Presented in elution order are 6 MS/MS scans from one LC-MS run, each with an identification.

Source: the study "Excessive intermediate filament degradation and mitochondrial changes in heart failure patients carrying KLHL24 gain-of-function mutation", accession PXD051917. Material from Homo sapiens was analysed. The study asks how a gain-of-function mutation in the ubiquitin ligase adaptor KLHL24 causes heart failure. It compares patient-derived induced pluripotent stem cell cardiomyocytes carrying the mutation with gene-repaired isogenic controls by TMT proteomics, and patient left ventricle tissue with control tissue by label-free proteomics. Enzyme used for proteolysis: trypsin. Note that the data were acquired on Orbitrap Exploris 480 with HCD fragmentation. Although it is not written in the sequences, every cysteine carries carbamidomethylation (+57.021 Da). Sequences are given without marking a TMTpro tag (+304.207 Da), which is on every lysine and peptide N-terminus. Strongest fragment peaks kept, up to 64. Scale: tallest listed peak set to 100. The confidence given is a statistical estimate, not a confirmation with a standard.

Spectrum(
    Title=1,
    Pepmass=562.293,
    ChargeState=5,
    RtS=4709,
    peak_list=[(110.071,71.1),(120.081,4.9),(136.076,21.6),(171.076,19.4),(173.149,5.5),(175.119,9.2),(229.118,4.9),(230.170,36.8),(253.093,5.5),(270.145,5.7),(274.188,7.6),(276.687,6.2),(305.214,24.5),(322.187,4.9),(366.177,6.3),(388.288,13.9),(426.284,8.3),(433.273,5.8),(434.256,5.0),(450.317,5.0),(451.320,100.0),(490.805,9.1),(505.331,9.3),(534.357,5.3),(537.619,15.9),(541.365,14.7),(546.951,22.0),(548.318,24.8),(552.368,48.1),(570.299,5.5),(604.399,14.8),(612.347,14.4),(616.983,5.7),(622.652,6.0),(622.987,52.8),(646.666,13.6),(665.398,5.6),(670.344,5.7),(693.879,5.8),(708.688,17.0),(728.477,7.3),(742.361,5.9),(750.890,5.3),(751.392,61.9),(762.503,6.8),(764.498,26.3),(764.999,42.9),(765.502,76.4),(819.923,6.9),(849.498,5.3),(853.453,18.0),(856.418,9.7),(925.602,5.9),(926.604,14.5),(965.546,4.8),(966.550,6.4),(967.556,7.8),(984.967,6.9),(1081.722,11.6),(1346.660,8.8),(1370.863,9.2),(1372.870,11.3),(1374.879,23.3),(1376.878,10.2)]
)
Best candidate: NKEDQYDHLDAADMTK isolated at M+1
Confidence: 90%
PTMs: only the fixed ones | Chemical formula: C102[13C]21H195N25[15N]6O40S | Intensity explained: 52% | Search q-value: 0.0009 | Protein match: Heat shock 70 kDa protein 4 (HSPA4, P34932) | Protein's organism: Homo sapiens | Order taken from the database: N1-K2, L9-D10
Explained peaks: 451.320 y1 | 110.071 immonium H | 751.392 b7²⁺ | 622.987 b10³⁺ | 552.368 y2 | 548.318 b4²⁺ | 305.214 whole tag | 546.951 b8³⁺ | 136.076 immonium Y | 708.688 b13³⁺ | 612.347 b5²⁺ | 646.666 b11³⁺ | 856.418 y12²⁺ | 490.805 b3²⁺ | 426.284 b2²⁺ | 819.923 b8²⁺ | 366.177 y13⁵⁺ | 276.687 y2²⁺ | 693.879 b6²⁺ | 670.344 b12³⁺ | 665.398 y3-H2O | 253.093 internal DH | 534.357 y2-H2O | 229.118 internal LD

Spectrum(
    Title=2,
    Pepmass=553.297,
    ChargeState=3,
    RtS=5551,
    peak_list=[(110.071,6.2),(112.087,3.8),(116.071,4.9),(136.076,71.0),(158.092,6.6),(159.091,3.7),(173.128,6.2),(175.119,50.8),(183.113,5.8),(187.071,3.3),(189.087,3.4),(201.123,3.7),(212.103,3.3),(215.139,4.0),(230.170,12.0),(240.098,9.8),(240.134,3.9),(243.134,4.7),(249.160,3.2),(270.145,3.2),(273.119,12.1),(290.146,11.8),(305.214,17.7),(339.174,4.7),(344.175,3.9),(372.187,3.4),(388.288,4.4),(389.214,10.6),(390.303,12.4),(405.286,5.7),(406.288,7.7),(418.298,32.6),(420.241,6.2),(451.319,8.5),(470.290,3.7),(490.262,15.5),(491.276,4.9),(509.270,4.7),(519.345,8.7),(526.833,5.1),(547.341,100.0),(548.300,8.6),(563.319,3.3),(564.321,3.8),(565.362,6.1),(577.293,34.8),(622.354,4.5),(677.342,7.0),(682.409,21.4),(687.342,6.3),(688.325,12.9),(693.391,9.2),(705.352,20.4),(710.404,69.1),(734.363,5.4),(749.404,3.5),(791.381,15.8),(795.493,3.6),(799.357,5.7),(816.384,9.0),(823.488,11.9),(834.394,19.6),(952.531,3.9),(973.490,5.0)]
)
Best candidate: IEYLEQSTVDR isolated at M+1
Confidence: 99%
PTMs: only the fixed ones | Chemical formula: C66[13C]7H118N16[15N]2O25 | Intensity explained: 76% | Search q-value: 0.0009 | Protein match: Unconventional myosin-XVIIIb (MYO18B, Q8IUG5) | Protein's organism: Homo sapiens | Order taken from the database: none
Explained peaks: 547.341 b2 | 136.076 immonium Y | 710.404 b3 | 175.119 y1 | 577.293 y5 | 418.298 b1 | 682.409 a3 | 705.352 y6 | 834.394 y7 | 305.214 whole tag | 490.262 y4 | 688.325 y6-NH3 | 390.303 a1 | 273.119 y2-NH3 | 823.488 b4 | 290.146 y2 | 389.214 y3 | 816.384 y7-H2O | 519.345 a2 | 158.092 y1-NH3 | 687.342 y6-H2O | 173.128 internal TV-CO | 183.113 internal TV-H2O | 243.134 internal LE | 215.139 internal LE-CO | 344.175 y6-H2O²⁺ | 952.531 b5 | 112.087 immonium R-NH3 | 201.123 internal TV | 795.493 a4 | 372.187 y3-NH3 | 189.087 internal ST

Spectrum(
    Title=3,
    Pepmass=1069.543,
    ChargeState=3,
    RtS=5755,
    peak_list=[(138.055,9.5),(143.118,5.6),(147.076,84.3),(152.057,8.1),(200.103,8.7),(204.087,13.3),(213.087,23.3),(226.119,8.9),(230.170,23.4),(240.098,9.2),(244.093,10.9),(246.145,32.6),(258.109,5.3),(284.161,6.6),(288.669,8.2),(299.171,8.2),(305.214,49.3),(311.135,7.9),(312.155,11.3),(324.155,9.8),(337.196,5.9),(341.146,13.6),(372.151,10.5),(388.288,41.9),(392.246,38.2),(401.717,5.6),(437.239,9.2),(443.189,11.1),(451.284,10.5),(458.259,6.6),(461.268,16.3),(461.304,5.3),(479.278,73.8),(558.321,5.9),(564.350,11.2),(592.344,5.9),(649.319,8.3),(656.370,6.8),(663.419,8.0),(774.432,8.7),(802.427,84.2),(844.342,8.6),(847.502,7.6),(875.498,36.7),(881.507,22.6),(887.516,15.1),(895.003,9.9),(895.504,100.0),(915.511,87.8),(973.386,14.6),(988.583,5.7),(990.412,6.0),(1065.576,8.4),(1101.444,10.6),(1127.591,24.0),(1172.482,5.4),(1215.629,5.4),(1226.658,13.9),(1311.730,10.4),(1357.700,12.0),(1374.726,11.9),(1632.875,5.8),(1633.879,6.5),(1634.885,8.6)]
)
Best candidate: SSPPELPDVMKPQDSGSSANEQAVQ
Confidence: 90%
PTMs: only the fixed ones | Chemical formula: C123[13C]14H222N32[15N]4O49S | Intensity explained: 75% | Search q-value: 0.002 | Protein match: Elongin-B (ELOB, Q15370) | Protein's organism: Homo sapiens | Order taken from the database: P3-E5, P7-D8, P12-D14, S15-A23
Explained peaks: 895.504 b11²⁺ | 915.511 b6 | 147.076 y1 | 802.427 b5 | 479.278 b2 | 305.214 whole tag | 392.246 b1 | 875.498 internal PDVMK | 246.145 y2 | 1127.591 b8 | 213.087 internal PD | 461.268 b2-H2O | 887.516 a6 | 1226.658 b9 | 341.146 internal PQD | 1357.700 b10 | 312.155 internal PDV | 564.350 internal MK | 443.189 internal ANEQ | 244.093 internal QD | 451.284 a2 | 372.151 internal NEQ | 324.155 internal PPE | 240.098 internal EQ-H2O | 437.239 internal PPEL | 226.119 internal PQ | 200.103 internal QA | 774.432 a5 | 1065.576 b14²⁺ | 649.319 internal PPELPD | 299.171 y3-H2O | 663.419 internal VMK | 558.321 b3-H2O | 1215.629 b18-H2O²⁺ | 258.109 internal EQ

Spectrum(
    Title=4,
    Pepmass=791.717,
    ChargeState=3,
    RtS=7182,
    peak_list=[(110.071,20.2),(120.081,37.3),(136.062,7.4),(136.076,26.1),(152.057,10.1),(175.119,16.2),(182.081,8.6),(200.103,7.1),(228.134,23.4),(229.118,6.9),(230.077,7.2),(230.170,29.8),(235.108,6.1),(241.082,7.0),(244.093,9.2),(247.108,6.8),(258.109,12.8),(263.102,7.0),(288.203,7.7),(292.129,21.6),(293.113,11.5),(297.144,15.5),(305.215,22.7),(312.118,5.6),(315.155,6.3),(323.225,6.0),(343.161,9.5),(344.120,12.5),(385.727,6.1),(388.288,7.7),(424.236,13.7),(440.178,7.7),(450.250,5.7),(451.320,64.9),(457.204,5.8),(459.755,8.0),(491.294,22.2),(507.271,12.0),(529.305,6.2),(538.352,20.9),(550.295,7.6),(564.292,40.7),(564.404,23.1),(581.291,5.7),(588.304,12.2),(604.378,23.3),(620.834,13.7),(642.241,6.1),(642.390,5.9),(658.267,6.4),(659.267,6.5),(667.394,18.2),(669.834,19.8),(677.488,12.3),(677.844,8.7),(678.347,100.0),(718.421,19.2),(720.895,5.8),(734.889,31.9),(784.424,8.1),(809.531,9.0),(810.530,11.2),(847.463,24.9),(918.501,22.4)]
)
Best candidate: WINEAQEAASSDNIMVQY
Confidence: 90%
PTMs: only the fixed ones | Chemical formula: C97[13C]7H158N24[15N]2O35S | Intensity explained: 20% | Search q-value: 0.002 | Protein match: Coatomer subunit gamma-2 (COPG2, Q9UBF2) | Protein's organism: Homo sapiens | Order taken from the database: Q6-Q17
Explained peaks: 136.076 immonium Y | 847.463 b4 | 604.378 b2 | 305.215 whole tag | 918.501 b5 | 491.294 b1 | 292.129 y2-H2O | 718.421 b3 | 293.113 y2-NH3 | 182.081 y1

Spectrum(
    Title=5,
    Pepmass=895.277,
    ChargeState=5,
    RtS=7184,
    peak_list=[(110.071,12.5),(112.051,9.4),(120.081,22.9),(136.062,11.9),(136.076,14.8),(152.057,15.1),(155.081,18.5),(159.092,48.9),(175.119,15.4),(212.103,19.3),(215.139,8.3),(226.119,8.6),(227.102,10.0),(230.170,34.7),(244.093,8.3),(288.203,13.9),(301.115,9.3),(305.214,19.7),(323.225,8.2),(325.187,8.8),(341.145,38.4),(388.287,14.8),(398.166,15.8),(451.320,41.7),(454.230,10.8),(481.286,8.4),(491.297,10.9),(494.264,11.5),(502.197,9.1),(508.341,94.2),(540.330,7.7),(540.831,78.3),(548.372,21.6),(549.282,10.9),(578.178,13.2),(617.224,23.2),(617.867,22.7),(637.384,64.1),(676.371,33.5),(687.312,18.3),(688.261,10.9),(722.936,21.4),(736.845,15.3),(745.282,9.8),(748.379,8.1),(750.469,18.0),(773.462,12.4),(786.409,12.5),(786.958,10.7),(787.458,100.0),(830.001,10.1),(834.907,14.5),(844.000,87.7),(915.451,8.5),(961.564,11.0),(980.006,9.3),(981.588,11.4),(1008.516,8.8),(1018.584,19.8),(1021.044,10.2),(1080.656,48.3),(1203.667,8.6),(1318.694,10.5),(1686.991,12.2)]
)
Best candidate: EDKVPGPLEIPSGMEDAGPGADIIGVN(+0.98)GQGPNLEGK isolated at M+1
Confidence: 90%
PTMs: deamidation on N27 | Chemical formula: C176[13C]21H319N43[15N]6O65S | Intensity explained: 65% | Protein match: Nestin (NES, P48681) | Protein's organism: Homo sapiens | Order taken from the database: E1-D2, P5-G6, P7-L8, P11-G18, P19-V26, G28-Q29, P31-N32
Explained peaks: 787.458 b9²⁺ | 508.341 y2 | 844.000 b10²⁺ | 540.831 b4²⁺ | 637.384 y3 | 1080.656 b4 | 451.320 y1 | 341.145 internal DAGP | 617.224 internal PSGMED | 617.867 b6²⁺ | 722.936 b8²⁺ | 1018.584 y7 | 305.214 whole tag | 212.103 internal PN | 155.081 internal PG | 750.469 y4 | 1686.991 b10 | 494.264 internal PGPLE | 981.588 b3 | 961.564 y6 | 491.297 b3²⁺ | 549.282 b2 | 454.230 internal PNLE | 1318.694 y10 | 1021.044 y18²⁺ | 301.115 internal N(+0.98)GQ | 502.197 internal PSGME | 325.187 internal PNL | 226.119 internal AGP | 1203.667 y9 | 481.286 y6²⁺ | 244.093 internal DAG

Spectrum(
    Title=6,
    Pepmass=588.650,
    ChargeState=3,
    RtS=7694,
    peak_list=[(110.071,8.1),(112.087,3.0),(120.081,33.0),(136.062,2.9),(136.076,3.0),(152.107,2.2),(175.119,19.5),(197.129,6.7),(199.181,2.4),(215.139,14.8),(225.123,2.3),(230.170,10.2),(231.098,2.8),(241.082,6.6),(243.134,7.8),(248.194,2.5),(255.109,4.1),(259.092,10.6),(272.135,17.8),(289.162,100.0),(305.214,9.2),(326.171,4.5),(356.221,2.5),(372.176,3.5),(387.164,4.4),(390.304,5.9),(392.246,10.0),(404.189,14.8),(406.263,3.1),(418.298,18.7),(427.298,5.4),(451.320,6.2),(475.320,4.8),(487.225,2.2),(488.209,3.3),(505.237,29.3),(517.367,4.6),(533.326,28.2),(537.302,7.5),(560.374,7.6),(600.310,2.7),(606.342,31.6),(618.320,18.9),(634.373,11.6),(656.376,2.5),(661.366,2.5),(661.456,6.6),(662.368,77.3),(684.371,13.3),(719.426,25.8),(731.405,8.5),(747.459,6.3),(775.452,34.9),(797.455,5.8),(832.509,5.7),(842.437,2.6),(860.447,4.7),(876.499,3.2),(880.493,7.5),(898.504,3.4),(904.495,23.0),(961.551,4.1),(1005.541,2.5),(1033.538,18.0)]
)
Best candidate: LDELEELLTN(+0.98)NR
Confidence: 99%
PTMs: deamidation on N10 | Chemical formula: C69[13C]7H127N17[15N]2O28 | Intensity explained: 70% | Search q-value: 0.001 | Protein match: NADH dehydrogenase [ubiquinone] iron-sulfur protein 2, mitochondrial (NDUFS2, O75306) | Protein's organism: Homo sapiens | Order taken from the database: none
Explained peaks: 289.162 y2 | 662.368 b3 | 775.452 b4 | 505.237 y4 | 533.326 b2 | 904.495 b5 | 175.119 y1 | 618.320 y5 | 418.298 b1 | 1033.538 b6 | 272.135 y2-NH3 | 404.189 y3 | 215.139 internal LT | 634.373 a3 | 259.092 internal EE | 305.214 whole tag | 731.405 y6 | 243.134 internal EL | 197.129 internal LT-H2O | 241.082 internal EE-H2O | 747.459 a4 | 390.304 a1 | 860.447 y7 | 387.164 y3-NH3 | 372.176 internal ELE | 488.209 y4-NH3 | 876.499 a5 | 112.087 immonium R-NH3 | 231.098 internal EE-CO | 600.310 y5-H2O | 842.437 y7-H2O | 1005.541 a6 | 356.221 internal ELL | 225.123 internal EL-H2O | 487.225 y4-H2O